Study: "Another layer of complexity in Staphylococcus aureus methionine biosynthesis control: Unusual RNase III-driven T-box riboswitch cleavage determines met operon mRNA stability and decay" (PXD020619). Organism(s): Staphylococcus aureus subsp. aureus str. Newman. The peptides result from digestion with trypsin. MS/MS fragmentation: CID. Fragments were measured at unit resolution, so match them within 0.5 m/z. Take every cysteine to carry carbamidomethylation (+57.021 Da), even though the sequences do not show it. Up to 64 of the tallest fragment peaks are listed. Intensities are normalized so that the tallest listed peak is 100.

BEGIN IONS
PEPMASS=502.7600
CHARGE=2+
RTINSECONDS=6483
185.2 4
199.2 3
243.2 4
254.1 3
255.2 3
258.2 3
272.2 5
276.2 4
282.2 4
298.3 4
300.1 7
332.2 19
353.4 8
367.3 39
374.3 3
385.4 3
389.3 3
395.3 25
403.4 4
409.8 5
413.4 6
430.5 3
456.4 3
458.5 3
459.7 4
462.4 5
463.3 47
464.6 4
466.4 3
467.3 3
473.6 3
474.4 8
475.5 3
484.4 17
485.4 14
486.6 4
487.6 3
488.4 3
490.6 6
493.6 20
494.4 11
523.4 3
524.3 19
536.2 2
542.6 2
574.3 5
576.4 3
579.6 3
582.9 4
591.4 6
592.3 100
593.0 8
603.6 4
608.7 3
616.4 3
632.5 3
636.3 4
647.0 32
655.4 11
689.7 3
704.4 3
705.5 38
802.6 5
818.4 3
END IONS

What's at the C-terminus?
R, arginine.

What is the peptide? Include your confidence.
EGLIEMFR[Label:13C(6)15N(4)]
Posterior probability: 99%

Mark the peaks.
y4 592.3, y3 463.3, y5 705.5, b4-H2O 395.3, precursor-H2O 2+ 493.6, b5-H2O 524.3, y2 332.2, b6-H2O 655.4, b4 413.4, y4-H2O 574.3, a3 272.2, y1 185.2, b3-H2O 282.2, y6 818.4